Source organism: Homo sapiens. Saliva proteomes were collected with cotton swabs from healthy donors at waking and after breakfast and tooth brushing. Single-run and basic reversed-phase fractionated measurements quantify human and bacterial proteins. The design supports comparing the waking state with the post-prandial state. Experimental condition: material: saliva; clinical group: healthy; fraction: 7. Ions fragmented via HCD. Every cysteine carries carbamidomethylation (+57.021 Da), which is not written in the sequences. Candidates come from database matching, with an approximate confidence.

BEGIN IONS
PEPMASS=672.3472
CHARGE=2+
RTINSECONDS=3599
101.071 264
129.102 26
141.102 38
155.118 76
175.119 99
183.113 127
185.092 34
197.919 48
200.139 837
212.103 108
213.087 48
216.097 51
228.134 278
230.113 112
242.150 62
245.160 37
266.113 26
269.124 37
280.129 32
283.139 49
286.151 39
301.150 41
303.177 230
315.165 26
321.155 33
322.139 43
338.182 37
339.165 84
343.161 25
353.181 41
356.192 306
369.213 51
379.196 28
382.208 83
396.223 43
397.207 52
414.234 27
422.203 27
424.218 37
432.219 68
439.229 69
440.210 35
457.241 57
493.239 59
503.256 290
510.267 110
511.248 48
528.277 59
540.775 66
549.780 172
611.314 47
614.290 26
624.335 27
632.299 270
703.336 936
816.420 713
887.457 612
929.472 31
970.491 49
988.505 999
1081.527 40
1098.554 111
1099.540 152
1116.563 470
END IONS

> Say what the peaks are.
{"101.071": "imm. Q", "175.119": "y1+", "200.139": "a2+", "212.103": "int QT-H2O", "228.134": "b2+", "230.113": "int QT", "242.150": "int LQ", "283.139": "int QTA-H2O", "286.151": "y2-NH3+", "301.150": "int QTA", "303.177": "y2+", "338.182": "b3-H2O+", "339.165": "b3-NH3+", "356.192": "b3+", "414.234": "int LQTA", "432.219": "y3+", "439.229": "b4-H2O+", "440.210": "b4-NH3+", "457.241": "b4+", "503.256": "y4+", "510.267": "b5-H2O+", "511.248": "b5-NH3+", "528.277": "b5+", "549.780": "y10-H2O++", "614.290": "y5-H2O+", "624.335": "b6-NH3+", "632.299": "y5+", "703.336": "y6+", "816.420": "y7+", "887.457": "y8+", "970.491": "y9-H2O+", "988.505": "y9+", "1098.554": "y10-H2O+", "1099.540": "y10-NH3+", "1116.563": "y10+"}

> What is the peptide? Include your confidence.
NLQTAIAEAEQR
Est. probability: 99%
Alternative assignments: none